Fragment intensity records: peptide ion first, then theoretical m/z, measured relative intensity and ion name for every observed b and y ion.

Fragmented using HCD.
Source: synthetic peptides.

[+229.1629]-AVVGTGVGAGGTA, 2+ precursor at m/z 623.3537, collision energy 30
(813.503,100.00) [b7] (714.435,98.00) [b6] (870.525,60.01) [b8] (941.562,60.01) [b9] (191.103,40.99) [y2] (499.344,37.01) [b3] (998.583,32.01) [b10] (657.413,30.00) [b5] (1055.605,26.00) [b11] (400.276,21.00) [b2]
(301.207,18.99) [b1] (556.366,14.00) [b4] (433.204,12.00) [y6] (248.124,5.00) [y3]

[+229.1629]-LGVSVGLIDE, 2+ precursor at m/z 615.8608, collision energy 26
(855.550,100.00) [b7] (742.466,58.98) [b6] (263.087,56.01) [y2] (968.634,49.00) [b8] (685.445,18.01) [b5] (148.060,13.00) [y1] (376.171,13.00) [y3] (586.376,11.00) [b4] (1083.661,10.00) [b9] (499.344,8.00) [b3]
(343.254,2.00) [b1] (645.345,2.00) [y6] (400.276,1.00) [b2] (489.255,1.00) [y4] (546.277,1.00) [y5]

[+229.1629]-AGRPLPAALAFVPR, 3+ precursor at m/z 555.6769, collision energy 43
(574.361,100.00) [b10++] (538.843,72.02) [b9++] (120.081,48.00) [imm F] (482.301,42.99) [b8++] (272.172,35.01) [y2] (941.557,35.01) [y9] (175.119,29.00) [y1] (589.346,27.00) [y5] (647.895,21.00) [b11++] (518.309,17.00) [y4]
(773.467,17.00) [y7] (257.669,16.00) [b3++] (1151.693,16.00) [y11] (702.430,14.00) [y6] (844.504,14.00) [y8] (301.207,11.00) [b1] (446.782,11.00) [b7++] (358.229,9.00) [b2] (371.240,8.00) [y3] (963.594,7.00) [b8]
(1147.715,7.00) [b10] (306.195,4.00) [b4++] (362.737,4.00) [b5++] (411.263,3.00) [b6++] (514.330,3.00) [b3] (745.956,3.00) [b13++] (471.282,2.00) [y9++] (892.557,2.00) [b7] (1054.641,2.00) [y10] (1076.678,2.00) [b9]
(186.124,1.00) [y3++] (611.383,1.00) [b4] (682.912,1.00) [y13++] (697.430,1.00) [b12++] (1294.783,1.00) [b11]

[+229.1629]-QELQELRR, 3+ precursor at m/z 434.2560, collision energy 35
(487.271,100.00) [b2] (222.656,87.99) [y3++] (175.119,71.00) [y1] (358.229,42.99) [b1] (407.748,35.01) [y6++] (600.355,22.00) [b3] (563.825,14.00) [b7++] (857.457,8.00) [b5] (444.304,7.00) [y3] (728.414,7.00) [b4]
(472.270,6.00) [y7++] (287.177,5.00) [y4++] (351.206,5.00) [y5++] (331.220,3.00) [y2] (166.114,2.00) [y2++] (701.405,2.00) [y5] (970.541,2.00) [b6]

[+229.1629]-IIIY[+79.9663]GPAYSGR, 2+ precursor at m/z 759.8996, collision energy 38
(343.254,100.00) [b1] (456.338,64.01) [b2] (569.422,34.01) [b3] (869.474,25.00) [b5] (1176.545,24.00) [y10] (175.119,21.00) [y1] (319.172,18.99) [y3] (482.236,18.99) [y4] (707.347,18.99) [y7] (1063.461,16.00) [y9]
(232.140,14.00) [y2] (1037.563,14.00) [b7] (950.377,12.00) [y8] (812.452,11.00) [b4] (650.326,10.00) [y6] (1344.680,7.00) [b10] (1200.627,3.00) [b8] (553.273,2.00) [y5]

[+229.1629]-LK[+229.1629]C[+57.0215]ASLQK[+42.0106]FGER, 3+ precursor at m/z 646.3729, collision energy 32
(630.381,100.00) [b7++] (715.434,93.02) [b8++] (175.119,91.02) [y1] (509.810,89.99) [b5++] (566.352,56.01) [b6++] (797.932,52.98) [y11++] (882.000,52.98) [b11++] (466.294,46.00) [b4++] (1006.532,38.99) [y8] (806.416,36.01) [y6]
(430.775,35.01) [b3++] (678.357,30.00) [y5] (788.968,29.00) [b9++] (817.479,29.00) [b10++] (343.254,28.00) [b1] (350.760,28.00) [b2++] (919.500,26.00) [y7] (508.251,25.00) [y4] (361.183,18.99) [y3] (1237.599,16.00) [y10]
(1077.569,13.00) [y9] (1259.755,7.00) [b7] (931.580,6.00) [b4] (304.162,4.00) [y2]

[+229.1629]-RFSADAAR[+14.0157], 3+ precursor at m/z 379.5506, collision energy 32
(403.722,100.00) [b5++] (331.209,77.00) [y3] (446.236,66.99) [y4] (189.135,54.00) [y1] (439.240,25.00) [b6++] (517.273,24.00) [y5] (193.639,23.00) [b1++] (260.172,18.01) [y2] (604.305,16.00) [y6] (474.759,12.00) [b7++]
(751.373,11.00) [y7] (267.173,8.00) [b2++] (310.690,7.00) [b3++] (806.436,6.00) [b5]

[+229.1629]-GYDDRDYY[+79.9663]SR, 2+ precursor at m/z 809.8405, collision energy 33
(565.282,100.00) [b3] (668.244,91.99) [y4] (680.309,73.00) [b4] (951.437,54.00) [b6] (1054.399,45.00) [y7] (939.372,43.99) [y6] (175.119,34.01) [y1] (783.271,26.00) [y5] (722.785,15.00) [b9++] (527.703,13.00) [y7++]
(836.410,13.00) [b5] (287.192,9.00) [b1] (262.151,8.00) [y2] (450.255,7.00) [b2] (505.181,7.00) [y3] (666.748,7.00) [y9++] (1444.562,7.00) [b9] (470.190,5.00) [y6++] (1114.500,4.00) [b7] (1169.426,4.00) [y8]
(476.222,3.00) [b6++] (557.754,3.00) [b7++] (585.217,3.00) [y8++]

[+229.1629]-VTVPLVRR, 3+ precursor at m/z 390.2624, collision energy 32
(430.286,100.00) [b2] (529.355,72.02) [b3] (175.119,52.98) [y1] (320.716,46.00) [y5++] (640.425,36.01) [y5] (329.239,29.00) [b1] (420.774,12.00) [y7++] (543.373,9.00) [y4] (739.492,9.00) [y6] (497.834,8.00) [b7++]
(840.541,8.00) [y7] (370.250,6.00) [y6++] (331.220,5.00) [y2] (215.648,3.00) [y3++] (838.560,2.00) [b6]

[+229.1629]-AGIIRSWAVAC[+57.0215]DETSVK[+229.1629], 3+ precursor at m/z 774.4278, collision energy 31
(765.408,100.00) [b12++] (376.276,56.98) [y1] (792.466,35.01) [y5] (829.930,25.00) [b13++] (663.424,21.00) [y4] (562.376,20.00) [y3] (592.361,17.00) [b9++] (880.454,16.00) [b14++] (973.504,16.00) [b16++] (707.895,15.00) [b11++]
(907.493,15.00) [y6] (1067.524,14.00) [y7] (1138.561,14.00) [y8] (627.880,13.00) [b10++] (475.344,11.00) [y2] (923.970,11.00) [b15++] (1011.038,11.00) [y16++] (301.207,9.00) [b1] (982.527,9.00) [y15++] (925.985,7.00) [y14++]
(471.313,5.00) [b3] (542.827,5.00) [b8++] (584.397,4.00) [b4] (370.753,2.00) [b5++]

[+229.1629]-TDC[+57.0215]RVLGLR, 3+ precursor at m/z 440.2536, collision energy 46
(175.119,100.00) [y1] (446.245,87.99) [b2] (458.309,46.00) [y4] (345.224,36.01) [y3] (557.377,32.01) [y5] (331.218,29.00) [b1] (381.692,20.00) [b4++] (437.258,12.00) [y7++] (606.275,11.00) [b3] (288.203,6.00) [y2]
(431.226,5.00) [b5++] (516.279,3.00) [b7++] (357.243,2.00) [y6++] (487.768,2.00) [b6++]

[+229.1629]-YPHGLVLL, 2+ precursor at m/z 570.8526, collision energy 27
(448.763,100.00) [b6++] (399.229,56.98) [b5++] (505.305,29.00) [b7++] (342.687,21.00) [b4++] (245.186,5.00) [y2] (627.345,4.00) [b3] (797.451,3.00) [b5] (393.234,2.00) [b1] (896.519,2.00) [b6] (344.254,1.00) [y3]
(684.367,1.00) [b4]

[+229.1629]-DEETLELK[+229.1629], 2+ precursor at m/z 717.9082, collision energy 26
(946.457,100.00) [b6] (489.360,83.98) [y2] (376.276,75.98) [y1] (603.282,54.98) [b3] (345.197,48.00) [b1] (832.534,47.00) [y5] (1059.541,46.00) [b7] (961.577,45.00) [y6] (618.402,42.99) [y3] (474.240,41.99) [b2]
(817.414,41.99) [b5] (1090.619,37.99) [y7] (704.330,33.01) [b4] (731.486,30.00) [y4]

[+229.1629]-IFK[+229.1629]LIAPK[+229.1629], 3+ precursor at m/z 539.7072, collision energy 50
(473.328,100.00) [y2] (343.254,60.99) [b1] (376.276,50.98) [y1] (424.294,41.99) [b3++] (490.323,32.01) [b2] (544.366,26.00) [y3] (480.836,23.00) [b4++] (847.581,12.00) [b3] (537.378,6.00) [b5++] (657.450,6.00) [y4]
(960.665,6.00) [b4] (770.534,4.00) [y5] (237.168,2.00) [y2++] (564.399,1.00) [y6++] (637.934,1.00) [y7++] (1073.749,1.00) [b5]